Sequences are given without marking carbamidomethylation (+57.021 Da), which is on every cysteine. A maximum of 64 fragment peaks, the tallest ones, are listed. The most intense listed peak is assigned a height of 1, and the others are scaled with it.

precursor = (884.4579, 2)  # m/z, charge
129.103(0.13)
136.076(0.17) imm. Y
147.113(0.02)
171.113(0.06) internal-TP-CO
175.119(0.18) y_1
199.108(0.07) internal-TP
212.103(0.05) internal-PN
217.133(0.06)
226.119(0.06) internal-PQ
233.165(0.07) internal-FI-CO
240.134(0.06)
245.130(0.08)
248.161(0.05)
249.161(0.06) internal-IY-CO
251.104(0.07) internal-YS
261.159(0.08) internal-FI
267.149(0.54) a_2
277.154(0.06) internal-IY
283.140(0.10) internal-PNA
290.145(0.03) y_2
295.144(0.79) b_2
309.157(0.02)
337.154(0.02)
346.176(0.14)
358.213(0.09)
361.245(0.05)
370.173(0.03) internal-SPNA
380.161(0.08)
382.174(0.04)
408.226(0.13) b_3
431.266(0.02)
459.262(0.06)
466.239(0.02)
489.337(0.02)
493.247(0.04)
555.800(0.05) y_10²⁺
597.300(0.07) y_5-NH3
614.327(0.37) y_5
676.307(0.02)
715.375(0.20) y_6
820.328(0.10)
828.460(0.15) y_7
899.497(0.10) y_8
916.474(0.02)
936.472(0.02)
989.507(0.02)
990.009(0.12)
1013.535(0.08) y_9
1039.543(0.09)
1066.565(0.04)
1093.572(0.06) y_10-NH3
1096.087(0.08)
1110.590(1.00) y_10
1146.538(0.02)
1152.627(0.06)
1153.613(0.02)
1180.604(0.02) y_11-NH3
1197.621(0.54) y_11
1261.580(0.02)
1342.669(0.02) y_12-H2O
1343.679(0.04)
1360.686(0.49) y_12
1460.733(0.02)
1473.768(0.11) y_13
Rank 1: FFIYSPNALTPQVDR
Confidence: 0.99
Next best: none close
Monoisotopic mass: 1766.8992 Da | Precursor mass error: +1.2 ppm | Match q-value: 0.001 | Specificity: one end was not made by the enzyme

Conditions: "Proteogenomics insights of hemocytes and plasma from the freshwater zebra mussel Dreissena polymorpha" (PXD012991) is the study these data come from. Origin (species): Dreissena polymorpha. Proteins run briefly into SDS-PAGE, excised as a single band, trypsin digested; peptides analysed by LC-MS/MS on a Q Exactive HF. Peptides were generated by digestion with trypsin.